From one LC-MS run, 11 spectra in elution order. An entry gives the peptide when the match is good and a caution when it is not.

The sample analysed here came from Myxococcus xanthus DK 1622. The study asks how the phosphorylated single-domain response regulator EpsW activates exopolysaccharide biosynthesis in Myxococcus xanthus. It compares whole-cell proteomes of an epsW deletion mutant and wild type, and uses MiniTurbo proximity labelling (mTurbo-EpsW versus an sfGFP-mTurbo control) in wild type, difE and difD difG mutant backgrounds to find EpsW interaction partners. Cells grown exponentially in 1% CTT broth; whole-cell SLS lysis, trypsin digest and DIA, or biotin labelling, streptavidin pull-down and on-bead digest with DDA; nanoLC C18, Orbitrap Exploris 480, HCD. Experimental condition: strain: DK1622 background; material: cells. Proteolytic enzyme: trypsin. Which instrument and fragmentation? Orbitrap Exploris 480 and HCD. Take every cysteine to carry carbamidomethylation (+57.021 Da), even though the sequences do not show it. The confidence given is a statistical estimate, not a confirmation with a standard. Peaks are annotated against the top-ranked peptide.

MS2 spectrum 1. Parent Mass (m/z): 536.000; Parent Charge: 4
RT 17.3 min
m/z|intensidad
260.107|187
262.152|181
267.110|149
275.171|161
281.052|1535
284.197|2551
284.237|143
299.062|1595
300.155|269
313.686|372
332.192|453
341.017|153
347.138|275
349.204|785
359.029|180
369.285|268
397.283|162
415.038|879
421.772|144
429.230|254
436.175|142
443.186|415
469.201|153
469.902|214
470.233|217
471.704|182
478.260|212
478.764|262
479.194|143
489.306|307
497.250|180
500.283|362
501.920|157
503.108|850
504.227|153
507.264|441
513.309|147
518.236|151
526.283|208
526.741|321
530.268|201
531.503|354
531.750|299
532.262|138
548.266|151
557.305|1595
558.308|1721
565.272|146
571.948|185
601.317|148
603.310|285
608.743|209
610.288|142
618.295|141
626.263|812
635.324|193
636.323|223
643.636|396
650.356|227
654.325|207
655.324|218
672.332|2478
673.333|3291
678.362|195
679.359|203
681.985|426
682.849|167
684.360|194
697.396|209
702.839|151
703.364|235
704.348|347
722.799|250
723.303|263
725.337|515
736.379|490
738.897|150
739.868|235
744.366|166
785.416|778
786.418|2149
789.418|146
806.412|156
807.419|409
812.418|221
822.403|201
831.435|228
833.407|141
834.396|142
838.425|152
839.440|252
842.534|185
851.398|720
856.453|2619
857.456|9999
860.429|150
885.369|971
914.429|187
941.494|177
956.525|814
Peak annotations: 489.31 -> y4, 313.69 -> y5^2, 697.40 -> y6, 349.20 -> y6^2, 812.42 -> y7, 704.35 -> y12^2, 469.90 -> y12^3, 739.87 -> y13^2, 914.43 -> y16^2, 643.64 -> y17^3, 681.99 -> y18^3, 608.74 -> b11^2, 722.80 -> b13^2, 531.50 -> parent-18^4, 531.75 -> parent-17^4, 470.23 -> y12^3 iso1, 723.30 -> b13^2 iso1
ID: PDTDAYAHESELDAHLQTK (0.85)
PTMs: none
Intensity explained: 10%
Organism: Myxococcus xanthus

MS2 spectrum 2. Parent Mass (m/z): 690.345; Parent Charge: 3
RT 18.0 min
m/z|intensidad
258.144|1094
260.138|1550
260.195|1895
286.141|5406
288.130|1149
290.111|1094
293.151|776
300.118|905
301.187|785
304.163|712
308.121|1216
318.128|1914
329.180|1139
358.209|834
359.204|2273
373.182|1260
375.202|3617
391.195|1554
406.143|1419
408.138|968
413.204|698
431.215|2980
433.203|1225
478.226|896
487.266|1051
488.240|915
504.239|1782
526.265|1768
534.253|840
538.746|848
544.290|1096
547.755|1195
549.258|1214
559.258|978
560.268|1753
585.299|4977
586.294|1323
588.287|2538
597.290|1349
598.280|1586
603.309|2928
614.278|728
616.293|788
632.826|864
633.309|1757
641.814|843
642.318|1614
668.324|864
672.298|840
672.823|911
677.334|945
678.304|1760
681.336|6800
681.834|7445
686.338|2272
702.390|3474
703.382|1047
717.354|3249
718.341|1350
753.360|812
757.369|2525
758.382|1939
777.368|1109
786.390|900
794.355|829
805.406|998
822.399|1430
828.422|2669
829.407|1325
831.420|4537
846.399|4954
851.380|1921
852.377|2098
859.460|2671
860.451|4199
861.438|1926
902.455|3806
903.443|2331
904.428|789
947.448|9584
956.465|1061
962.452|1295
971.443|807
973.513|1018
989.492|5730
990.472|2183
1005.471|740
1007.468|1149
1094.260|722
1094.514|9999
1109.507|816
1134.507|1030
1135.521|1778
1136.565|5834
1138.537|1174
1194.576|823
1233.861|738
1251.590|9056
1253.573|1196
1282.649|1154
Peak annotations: 359.20 -> y3, 488.24 -> y4, 585.30 -> y5, 293.15 -> y5^2, 686.34 -> y6, 757.37 -> y7, 828.42 -> y8, 956.47 -> y9, 1282.65 -> y13, 641.81 -> y13^2, 677.33 -> y14^2, 329.18 -> b4, 616.29 -> b7, 786.39 -> b9, 668.32 -> y6-18, 632.83 -> y13-18^2, 633.31 -> y13-17^2, 861.44 -> y18-18^2, 598.28 -> b7-18, 301.19 -> a4, 642.32 -> y13^2 iso1
ID: GAVTTDAVAPSAAQAATPEPSR as its M+1 isotope (0.85) / GAVTTDAVAPSAAQ(deam)AATPEPSR (0.05)
The 1 Da shift has two readings: isotope or deamidation.
PTMs: none
Intensity explained: 16%
Organism: Myxococcus xanthus

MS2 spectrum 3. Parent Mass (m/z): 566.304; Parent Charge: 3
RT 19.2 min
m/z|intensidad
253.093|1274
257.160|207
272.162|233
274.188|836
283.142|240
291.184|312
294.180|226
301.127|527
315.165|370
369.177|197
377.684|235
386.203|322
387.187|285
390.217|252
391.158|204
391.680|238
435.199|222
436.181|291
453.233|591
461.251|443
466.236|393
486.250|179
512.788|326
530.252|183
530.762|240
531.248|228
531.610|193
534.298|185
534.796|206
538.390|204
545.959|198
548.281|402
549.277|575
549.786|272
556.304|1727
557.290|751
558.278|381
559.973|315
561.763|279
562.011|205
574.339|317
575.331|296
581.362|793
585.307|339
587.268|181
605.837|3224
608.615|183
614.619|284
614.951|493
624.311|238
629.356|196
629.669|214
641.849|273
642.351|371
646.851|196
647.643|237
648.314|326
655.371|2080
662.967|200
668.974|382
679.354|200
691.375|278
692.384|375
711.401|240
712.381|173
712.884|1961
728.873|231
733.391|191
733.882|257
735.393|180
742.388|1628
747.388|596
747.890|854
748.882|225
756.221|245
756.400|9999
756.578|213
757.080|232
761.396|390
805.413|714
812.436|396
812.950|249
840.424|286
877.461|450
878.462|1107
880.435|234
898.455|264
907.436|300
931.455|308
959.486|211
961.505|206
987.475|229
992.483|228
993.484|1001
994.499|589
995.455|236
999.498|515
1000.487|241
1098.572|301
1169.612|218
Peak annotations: 581.36 -> y4, 291.18 -> y4^2, 512.79 -> y8^2, 556.30 -> y9^2, 605.84 -> y10^2, 655.37 -> y11^2, 712.88 -> y12^2, 756.40 -> y13^2, 812.95 -> y14^2, 272.16 -> b3, 387.19 -> b4, 486.25 -> b5, 761.40 -> b14^2, 679.35 -> y5-17, 646.85 -> y11-17^2, 747.39 -> y13-18^2, 747.89 -> y13-17^2, 369.18 -> b4-18, 559.97 -> parent-18^3
ID: ALSDVVSTQVDIHRR as its M+1 isotope (0.90)
PTMs: none
Intensity explained: 46%
Organism: Myxococcus xanthus

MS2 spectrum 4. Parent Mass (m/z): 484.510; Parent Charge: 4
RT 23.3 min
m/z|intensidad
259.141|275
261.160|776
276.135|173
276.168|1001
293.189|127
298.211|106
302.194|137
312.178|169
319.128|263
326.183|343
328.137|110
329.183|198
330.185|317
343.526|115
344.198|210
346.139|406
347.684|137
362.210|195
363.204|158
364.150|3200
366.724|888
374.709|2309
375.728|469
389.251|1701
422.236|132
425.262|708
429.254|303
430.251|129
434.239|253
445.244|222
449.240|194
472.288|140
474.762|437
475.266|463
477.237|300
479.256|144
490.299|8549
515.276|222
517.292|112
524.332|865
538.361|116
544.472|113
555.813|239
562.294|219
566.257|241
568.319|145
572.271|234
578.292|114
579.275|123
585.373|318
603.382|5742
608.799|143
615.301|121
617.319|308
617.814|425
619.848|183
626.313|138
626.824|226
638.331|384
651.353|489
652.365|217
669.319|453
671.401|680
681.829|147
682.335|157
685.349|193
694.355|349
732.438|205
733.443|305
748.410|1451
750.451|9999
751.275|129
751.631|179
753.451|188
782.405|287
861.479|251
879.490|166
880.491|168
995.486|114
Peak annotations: 425.26 -> y3, 651.35 -> y5, 326.18 -> y5^2, 748.41 -> y6, 374.71 -> y6^2, 330.19 -> b3, 429.25 -> b4, 515.28 -> y9-17^2, 312.18 -> b3-18
ID: VMVVVSDTGQGIPPEHLR as its M+1 isotope (0.85)
PTMs: none
Intensity explained: 12%
Organism: Myxococcus xanthus

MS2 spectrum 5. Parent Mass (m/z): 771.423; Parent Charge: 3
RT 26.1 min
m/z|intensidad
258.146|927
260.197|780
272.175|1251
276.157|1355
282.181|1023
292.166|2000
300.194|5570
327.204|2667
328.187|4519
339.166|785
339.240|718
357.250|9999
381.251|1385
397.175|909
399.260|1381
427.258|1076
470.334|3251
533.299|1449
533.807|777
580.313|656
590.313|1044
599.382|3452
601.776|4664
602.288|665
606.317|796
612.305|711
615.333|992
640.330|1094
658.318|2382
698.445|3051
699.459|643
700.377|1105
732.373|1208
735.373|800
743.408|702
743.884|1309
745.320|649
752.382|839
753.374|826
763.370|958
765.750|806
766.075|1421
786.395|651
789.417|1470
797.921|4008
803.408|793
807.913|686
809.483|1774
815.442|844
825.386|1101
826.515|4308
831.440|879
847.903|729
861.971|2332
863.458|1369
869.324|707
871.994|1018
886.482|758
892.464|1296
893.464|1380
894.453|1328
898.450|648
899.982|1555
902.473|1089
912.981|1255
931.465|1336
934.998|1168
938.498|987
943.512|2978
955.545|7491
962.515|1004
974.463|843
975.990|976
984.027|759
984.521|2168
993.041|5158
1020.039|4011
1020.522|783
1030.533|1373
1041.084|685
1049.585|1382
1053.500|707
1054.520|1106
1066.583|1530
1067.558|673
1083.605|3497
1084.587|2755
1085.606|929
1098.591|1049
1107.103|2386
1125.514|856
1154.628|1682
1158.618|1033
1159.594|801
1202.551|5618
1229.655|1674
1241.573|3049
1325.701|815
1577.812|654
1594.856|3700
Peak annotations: 260.20 -> y2, 357.25 -> y3, 470.33 -> y4, 599.38 -> y5, 300.19 -> y5^2, 698.45 -> y6, 826.52 -> y7, 955.55 -> y8, 1083.61 -> y9, 1154.63 -> y10, 1325.70 -> y12, 1594.86 -> y15, 797.92 -> y15^2, 861.97 -> y16^2, 943.51 -> y17^2, 993.04 -> y18^2, 1049.59 -> y19^2, 1107.10 -> y20^2, 328.19 -> b3, 427.26 -> b4, 590.31 -> b5, 1158.62 -> b11, 1229.66 -> b12, 615.33 -> b12^2, 743.88 -> b14^2, 807.91 -> b15^2, 339.24 -> y3-18, 809.48 -> y7-17, 1066.58 -> y9-17, 533.30 -> y9-18^2, 1577.81 -> y15-17, 789.42 -> y15-17^2, 935.00 -> y17-17^2, 984.03 -> y18-18^2, 984.52 -> y18-17^2, 1041.08 -> y19-17^2, 1098.59 -> y20-17^2, 606.32 -> b12-18^2, 735.37 -> b14-17^2, 399.26 -> a4, 765.75 -> parent-17^3, 292.17 -> int YK
ID: VN(deam)IVYKPATGNAQEQVELPLK (0.98)
PTMs: deamidation on N2
Intensity explained: 57%
Organism: Myxococcus xanthus

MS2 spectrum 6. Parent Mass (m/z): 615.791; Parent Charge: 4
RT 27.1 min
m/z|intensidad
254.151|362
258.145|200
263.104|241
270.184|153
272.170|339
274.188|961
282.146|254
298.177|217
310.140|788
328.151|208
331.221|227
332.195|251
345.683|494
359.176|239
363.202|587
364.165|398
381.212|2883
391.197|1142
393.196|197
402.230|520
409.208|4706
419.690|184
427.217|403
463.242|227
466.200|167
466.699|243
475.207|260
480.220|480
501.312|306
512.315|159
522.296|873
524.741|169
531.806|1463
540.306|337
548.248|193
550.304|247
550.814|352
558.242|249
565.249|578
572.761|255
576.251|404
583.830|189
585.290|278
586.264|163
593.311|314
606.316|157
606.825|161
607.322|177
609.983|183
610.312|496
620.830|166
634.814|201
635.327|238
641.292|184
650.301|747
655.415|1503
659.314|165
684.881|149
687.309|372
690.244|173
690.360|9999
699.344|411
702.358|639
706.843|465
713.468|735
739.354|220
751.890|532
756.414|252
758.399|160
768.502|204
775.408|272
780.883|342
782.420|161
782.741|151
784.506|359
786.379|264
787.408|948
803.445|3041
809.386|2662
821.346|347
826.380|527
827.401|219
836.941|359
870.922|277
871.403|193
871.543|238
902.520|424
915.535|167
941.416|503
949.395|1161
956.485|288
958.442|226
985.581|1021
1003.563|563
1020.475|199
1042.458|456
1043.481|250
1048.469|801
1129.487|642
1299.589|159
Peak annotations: 463.24 -> y4, 610.31 -> y5, 739.35 -> y6, 826.38 -> y7, 941.42 -> y8, 1042.46 -> y9, 1129.49 -> y10, 565.25 -> y10^2, 1299.59 -> y12, 650.30 -> y12^2, 706.84 -> y13^2, 263.10 -> b2, 821.35 -> b7, 949.40 -> b8, 475.21 -> b8^2, 1048.47 -> b9, 524.74 -> b9^2, 641.29 -> y12-18^2, 466.20 -> b8-18^2, 466.70 -> b8-17^2, 572.76 -> b10-17^2, 809.39 -> b15-17^2, 1020.48 -> a9
ID: DFTDRDAQVLGLSTDSEFVHHA (0.99)
PTMs: none
Intensity explained: 20%
Organism: Myxococcus xanthus

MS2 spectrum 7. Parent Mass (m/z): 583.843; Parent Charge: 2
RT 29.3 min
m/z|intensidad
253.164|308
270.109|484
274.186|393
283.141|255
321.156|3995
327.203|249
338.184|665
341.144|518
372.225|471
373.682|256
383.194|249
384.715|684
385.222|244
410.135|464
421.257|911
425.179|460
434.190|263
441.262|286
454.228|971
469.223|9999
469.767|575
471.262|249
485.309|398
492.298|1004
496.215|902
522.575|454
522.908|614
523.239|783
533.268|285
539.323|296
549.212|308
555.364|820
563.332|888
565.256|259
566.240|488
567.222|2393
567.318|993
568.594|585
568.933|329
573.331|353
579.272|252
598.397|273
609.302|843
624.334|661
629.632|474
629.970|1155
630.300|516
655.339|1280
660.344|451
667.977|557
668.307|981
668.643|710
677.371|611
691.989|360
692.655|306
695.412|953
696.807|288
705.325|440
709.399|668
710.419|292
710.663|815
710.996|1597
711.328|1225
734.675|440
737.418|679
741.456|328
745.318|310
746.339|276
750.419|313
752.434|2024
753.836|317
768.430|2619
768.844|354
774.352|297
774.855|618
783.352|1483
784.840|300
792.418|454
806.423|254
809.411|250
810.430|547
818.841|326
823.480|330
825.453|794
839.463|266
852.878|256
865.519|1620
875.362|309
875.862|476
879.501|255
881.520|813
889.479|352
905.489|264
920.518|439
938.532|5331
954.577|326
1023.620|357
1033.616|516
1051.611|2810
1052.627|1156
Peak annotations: 655.34 -> b7, 768.43 -> b8, 384.72 -> b8^2, 881.52 -> b9, 441.26 -> b9^2, 938.53 -> b10, 469.77 -> b10^2, 1051.61 -> b11, 737.42 -> y8-18, 750.42 -> b8-18, 920.52 -> b10-18, 1033.62 -> b11-18, 1023.62 -> a11, 270.11 -> int PGD, 341.14 -> int PGDA, 454.23 -> int PGDAL, 567.32 -> int PGDALI
ID: SVKPGDALIGLP (0.40)

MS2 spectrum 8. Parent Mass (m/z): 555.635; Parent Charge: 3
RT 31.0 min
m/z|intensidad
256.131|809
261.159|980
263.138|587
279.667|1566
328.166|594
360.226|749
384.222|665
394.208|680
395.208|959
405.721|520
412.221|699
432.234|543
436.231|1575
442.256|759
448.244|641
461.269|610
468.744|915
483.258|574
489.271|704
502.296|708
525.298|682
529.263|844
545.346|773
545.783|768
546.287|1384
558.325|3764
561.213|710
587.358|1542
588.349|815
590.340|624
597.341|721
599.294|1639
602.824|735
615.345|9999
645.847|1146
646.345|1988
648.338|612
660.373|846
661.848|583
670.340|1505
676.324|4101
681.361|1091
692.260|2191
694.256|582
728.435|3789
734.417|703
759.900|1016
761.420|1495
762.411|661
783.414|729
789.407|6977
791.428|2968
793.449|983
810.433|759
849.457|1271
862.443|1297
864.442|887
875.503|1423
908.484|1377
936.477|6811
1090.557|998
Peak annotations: 360.23 -> y4, 461.27 -> y5, 558.33 -> y6, 279.67 -> y6^2, 615.35 -> y7, 728.44 -> y8, 875.50 -> y9, 529.26 -> b5, 676.32 -> b6, 789.41 -> b7, 395.21 -> b7^2, 936.48 -> b8, 468.74 -> b8^2, 681.36 -> b13^2, 597.34 -> y7-18, 256.13 -> b5-18^2, 761.42 -> a7, 908.48 -> a8, 261.16 -> int FL, 412.22 -> int PTGVG
ID: RPMGSFLFLGPTGVGK as its M+1 isotope (0.90)
PTMs: none
Intensity explained: 55%
Organism: Myxococcus xanthus

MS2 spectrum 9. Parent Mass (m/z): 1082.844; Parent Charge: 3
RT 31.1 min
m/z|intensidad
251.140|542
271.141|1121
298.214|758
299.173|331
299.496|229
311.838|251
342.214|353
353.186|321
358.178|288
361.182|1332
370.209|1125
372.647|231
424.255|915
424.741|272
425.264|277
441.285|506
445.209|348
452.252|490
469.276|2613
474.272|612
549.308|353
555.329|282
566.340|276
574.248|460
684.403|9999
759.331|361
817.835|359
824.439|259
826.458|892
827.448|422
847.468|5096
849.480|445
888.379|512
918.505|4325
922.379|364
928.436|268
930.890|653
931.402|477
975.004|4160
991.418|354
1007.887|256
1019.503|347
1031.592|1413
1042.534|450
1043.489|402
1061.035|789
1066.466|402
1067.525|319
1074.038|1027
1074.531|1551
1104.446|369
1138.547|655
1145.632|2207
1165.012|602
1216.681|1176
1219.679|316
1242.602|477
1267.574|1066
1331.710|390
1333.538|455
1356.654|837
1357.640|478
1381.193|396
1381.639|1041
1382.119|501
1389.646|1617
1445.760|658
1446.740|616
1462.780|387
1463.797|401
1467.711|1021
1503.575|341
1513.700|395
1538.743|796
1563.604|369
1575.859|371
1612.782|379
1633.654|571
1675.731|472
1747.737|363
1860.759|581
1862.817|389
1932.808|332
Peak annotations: 361.18 -> y3, 474.27 -> y4, 684.40 -> y6, 847.47 -> y7, 918.51 -> y8, 1031.59 -> y9, 1145.63 -> y10, 1216.68 -> y11, 1331.71 -> y12, 1445.76 -> y13, 1389.65 -> y25^2, 298.21 -> b3, 469.28 -> b5, 566.34 -> b6, 826.46 -> b8, 1042.53 -> b10, 1356.65 -> b13, 452.25 -> b5-17, 549.31 -> b6-17, 441.29 -> a5, 271.14 -> int VGN, 299.17 -> int ANL, 358.18 -> int PPY, 370.21 -> int VVGN, 445.21 -> int PPYS
ID: VVVGNPPYSEGQESENDNN(deam)ANLAYPLLDAR (0.90) / VVVGNPPYSEGQESENDN(deam)NANLAYPLLDAR (0.10)
Localization is not certain.
PTMs: deamidation on N19
Intensity explained: 55%
Organism: Myxococcus xanthus

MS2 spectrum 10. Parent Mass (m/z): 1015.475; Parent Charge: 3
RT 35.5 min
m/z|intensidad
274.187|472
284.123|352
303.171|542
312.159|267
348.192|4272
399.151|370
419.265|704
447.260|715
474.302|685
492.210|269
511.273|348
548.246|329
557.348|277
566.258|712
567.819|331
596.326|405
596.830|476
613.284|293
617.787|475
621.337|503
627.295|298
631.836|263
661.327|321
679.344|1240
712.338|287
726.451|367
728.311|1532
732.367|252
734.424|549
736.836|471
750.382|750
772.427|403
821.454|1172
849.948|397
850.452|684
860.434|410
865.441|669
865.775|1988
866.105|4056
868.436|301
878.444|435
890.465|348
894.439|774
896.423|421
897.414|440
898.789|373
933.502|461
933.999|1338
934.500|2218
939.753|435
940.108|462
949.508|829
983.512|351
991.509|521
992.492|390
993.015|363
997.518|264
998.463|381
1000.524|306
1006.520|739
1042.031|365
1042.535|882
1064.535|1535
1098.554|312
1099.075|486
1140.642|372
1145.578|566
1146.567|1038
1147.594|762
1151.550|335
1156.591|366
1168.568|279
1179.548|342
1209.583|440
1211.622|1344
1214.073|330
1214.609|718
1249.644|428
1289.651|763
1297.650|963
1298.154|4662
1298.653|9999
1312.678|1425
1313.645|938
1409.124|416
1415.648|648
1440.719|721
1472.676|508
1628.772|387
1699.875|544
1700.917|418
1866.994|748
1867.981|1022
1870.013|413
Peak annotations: 274.19 -> y2, 474.30 -> y4, 621.34 -> y5, 734.42 -> y6, 821.45 -> y7, 949.51 -> y8, 1064.54 -> y9, 1211.62 -> y10, 1312.68 -> y11, 1440.72 -> y12, 1628.77 -> y14, 896.42 -> y15^2, 566.26 -> b5, 679.34 -> b6, 750.38 -> b7, 878.44 -> b8, 1151.55 -> b11, 1415.65 -> b13, 1472.68 -> b14, 736.84 -> b14^2, 712.34 -> y12-17^2, 548.25 -> b5-18, 661.33 -> b6-18, 732.37 -> b7-18, 860.43 -> b8-18, 617.79 -> b12-18^2, 728.31 -> b14-17^2, 492.21 -> int QTFD
ID: EIHDAIAQGTDTYGMQTFDQSLM(ox)SLVR as its M+1 isotope (0.99)
PTMs: oxidation on M23
Intensity explained: 25%
Organism: Myxococcus xanthus

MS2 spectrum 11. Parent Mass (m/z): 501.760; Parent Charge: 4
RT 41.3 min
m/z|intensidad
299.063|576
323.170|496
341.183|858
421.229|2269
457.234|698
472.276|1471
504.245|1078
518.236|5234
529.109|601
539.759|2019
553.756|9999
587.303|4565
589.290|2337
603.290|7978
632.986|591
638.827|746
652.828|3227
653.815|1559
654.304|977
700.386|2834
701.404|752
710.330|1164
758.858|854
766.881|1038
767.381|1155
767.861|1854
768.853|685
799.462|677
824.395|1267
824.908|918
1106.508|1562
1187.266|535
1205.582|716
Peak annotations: 472.28 -> y4, 587.30 -> y5, 700.39 -> y6, 799.46 -> y7, 824.91 -> y15^2, 1106.51 -> b10, 1205.58 -> b11, 341.18 -> y3-18
ID: ILEVGQEVEAVVLDIDPK with a calcium ion in place of two protons (+37.947 Da) (unlocalised) (0.40)